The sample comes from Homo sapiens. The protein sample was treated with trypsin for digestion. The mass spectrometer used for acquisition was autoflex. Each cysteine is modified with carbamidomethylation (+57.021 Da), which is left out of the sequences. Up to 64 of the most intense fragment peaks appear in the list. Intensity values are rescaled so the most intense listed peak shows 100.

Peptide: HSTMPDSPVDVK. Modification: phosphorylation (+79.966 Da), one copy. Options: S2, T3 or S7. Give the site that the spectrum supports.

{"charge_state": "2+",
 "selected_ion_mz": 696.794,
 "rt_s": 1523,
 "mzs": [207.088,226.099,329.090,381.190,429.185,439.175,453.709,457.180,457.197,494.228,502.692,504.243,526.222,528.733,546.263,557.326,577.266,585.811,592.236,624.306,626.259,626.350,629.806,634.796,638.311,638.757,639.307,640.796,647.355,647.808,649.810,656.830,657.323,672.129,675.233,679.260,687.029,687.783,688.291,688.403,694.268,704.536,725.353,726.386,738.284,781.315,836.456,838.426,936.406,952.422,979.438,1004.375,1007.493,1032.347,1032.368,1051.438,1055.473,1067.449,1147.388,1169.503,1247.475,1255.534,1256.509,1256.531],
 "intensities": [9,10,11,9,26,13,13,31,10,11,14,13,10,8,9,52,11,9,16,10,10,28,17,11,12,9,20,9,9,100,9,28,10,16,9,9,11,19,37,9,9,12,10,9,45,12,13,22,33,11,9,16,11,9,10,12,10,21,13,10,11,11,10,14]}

b4 at 457.180, y8 at 936.406 and y9 at 1067.449 will fit S7 but will not fit T3. A fit to b4 at 457.180, y8 at 936.406 and y9 at 1067.449 is obtained with S7 and not with S2. The modification is on S7: HSTMPDS[Phospho]PVDVK.

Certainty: almost certain, 99%
Annotated peaks:
647.808: p-98^2
557.326: y5
738.284: b7-98
688.291: p-17^2
936.406: y8
457.180: b4
626.350: y6-98
838.426: y8-98
1067.449: y9
687.783: p-18^2
1256.531: y11 13C
439.175: b4-18
1255.534: y11
1032.368: b9
207.088: b2-18